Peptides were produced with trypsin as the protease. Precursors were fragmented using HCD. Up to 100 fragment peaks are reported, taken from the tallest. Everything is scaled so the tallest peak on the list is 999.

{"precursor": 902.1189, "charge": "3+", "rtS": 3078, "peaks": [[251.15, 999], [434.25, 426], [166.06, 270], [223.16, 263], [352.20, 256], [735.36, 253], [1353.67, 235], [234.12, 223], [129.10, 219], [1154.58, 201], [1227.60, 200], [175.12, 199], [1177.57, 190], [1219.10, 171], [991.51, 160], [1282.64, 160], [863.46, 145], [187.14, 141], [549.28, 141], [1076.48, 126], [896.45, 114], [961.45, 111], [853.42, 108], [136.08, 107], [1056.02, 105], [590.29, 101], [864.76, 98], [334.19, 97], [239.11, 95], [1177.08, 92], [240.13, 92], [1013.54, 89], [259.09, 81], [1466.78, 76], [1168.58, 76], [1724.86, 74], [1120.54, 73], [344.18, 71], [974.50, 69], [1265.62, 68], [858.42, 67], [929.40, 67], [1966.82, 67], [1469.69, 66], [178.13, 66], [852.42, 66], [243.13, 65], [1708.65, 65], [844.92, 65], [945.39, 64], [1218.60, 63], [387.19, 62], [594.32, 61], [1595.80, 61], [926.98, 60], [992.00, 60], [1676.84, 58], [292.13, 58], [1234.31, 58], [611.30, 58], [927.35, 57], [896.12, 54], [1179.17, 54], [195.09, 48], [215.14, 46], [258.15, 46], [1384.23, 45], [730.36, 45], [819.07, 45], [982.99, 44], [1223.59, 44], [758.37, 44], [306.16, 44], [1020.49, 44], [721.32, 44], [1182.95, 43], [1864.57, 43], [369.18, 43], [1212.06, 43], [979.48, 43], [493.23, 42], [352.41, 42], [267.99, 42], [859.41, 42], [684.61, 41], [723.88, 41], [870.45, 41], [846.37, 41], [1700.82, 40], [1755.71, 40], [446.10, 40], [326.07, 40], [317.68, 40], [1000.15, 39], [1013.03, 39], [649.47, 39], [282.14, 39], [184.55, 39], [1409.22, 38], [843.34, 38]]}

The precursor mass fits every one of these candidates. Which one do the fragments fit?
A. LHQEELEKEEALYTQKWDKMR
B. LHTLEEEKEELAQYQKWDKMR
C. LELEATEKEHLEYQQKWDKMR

B (LHTLEEEKEELAQYQKWDKMR). How many b and y ions does each candidate match? 10 for A, 21 for B and 10 for C.

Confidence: 0.99
Peak identities: 251.15 (b2), 434.25 (y3), 223.16 (a2), 352.20 (b3), 735.36 (y5), 1353.67 (y10), 1154.58 (y8), 1227.60 (y19^2+), 175.12 (y1), 1177.57 (y18^2+ isotope), 1219.10 (y19-17^2+), 991.51 (y7), 1282.64 (y9), 863.46 (y6), 187.14 (int TL-28), 549.28 (y4), 896.45 (precursor-17^3+), 136.08 (Y immonium), 1056.02 (y16^2+), 334.19 (b3-18), 239.11 (int HT), 1177.08 (y18^2+), 240.13 (int EK-18), 259.09 (int EE), 1168.58 (y18-17^2+), 1120.54 (y17^2+), 344.18 (int TLE), 1265.62 (b20^2+), 852.42 (b7), 243.13 (int LE), 1218.60 (y19-18^2+), 387.19 (int EEK), 594.32 (b5), 1595.80 (y12), 926.98 (y14^2+), 292.13 (int QY), 896.12 (precursor-18^3+), 215.14 (int TL), 258.15 (int EK), 982.99 (y15-17^2+), 306.16 (y2), 369.18 (int EEK-18)